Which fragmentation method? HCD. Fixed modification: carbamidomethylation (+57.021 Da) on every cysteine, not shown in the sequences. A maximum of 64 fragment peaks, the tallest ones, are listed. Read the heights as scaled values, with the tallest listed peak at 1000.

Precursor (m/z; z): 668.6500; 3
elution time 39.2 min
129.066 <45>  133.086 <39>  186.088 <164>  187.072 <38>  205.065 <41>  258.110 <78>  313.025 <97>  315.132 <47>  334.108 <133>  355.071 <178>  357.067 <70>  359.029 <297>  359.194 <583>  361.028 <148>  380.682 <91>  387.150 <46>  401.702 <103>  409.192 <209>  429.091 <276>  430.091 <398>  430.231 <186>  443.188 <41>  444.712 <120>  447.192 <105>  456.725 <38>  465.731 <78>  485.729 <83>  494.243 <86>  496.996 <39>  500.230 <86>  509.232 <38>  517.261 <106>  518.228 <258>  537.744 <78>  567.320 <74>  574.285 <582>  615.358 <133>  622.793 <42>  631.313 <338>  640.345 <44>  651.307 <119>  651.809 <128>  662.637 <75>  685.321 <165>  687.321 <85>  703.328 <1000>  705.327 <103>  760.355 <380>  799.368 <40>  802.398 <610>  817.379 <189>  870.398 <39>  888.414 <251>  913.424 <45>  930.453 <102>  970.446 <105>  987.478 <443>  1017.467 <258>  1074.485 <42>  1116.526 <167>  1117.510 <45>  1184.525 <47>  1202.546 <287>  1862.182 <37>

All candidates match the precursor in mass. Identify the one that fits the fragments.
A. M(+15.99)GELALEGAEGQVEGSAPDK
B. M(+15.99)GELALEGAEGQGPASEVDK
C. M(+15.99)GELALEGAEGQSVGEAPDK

It is A, M(+15.99)GELALEGAEGQVEGSAPDK.

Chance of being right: 99%
What each peak is: 703.33 (y7), 802.40 (y8), 359.19 (y3), 574.29 (y6), 987.48 (y10), 760.36 (b7), 631.31 (b6), 1202.55 (b12), 518.23 (b5), 1017.47 (b10), 888.41 (b9), 817.38 (b8), 430.23 (y4), 1116.53 (y11), 685.32 (y7-H2O), 186.09 (internal GQ), 334.11 (b3), 517.26 (y5), 447.19 (b4), 970.45 (y10-NH3), 401.70 (y8++), 930.45 (y9), 494.24 (y10++), 687.32 (y14++), 485.73 (y10-NH3++), 258.11 (internal EGA), 465.73 (y9++), 662.64 (p-H2O+++), 315.13 (internal EGQ), 1184.53 (b12-H2O), 387.15 (internal EGAE), 913.42 (y9-NH3), 129.07 (internal GA), 622.79 (y13++), 1074.49 (b11), 205.07 (b2), 799.37 (b8-H2O), 870.40 (b9-H2O), 187.07 (internal GE), 456.73 (y9-H2O++)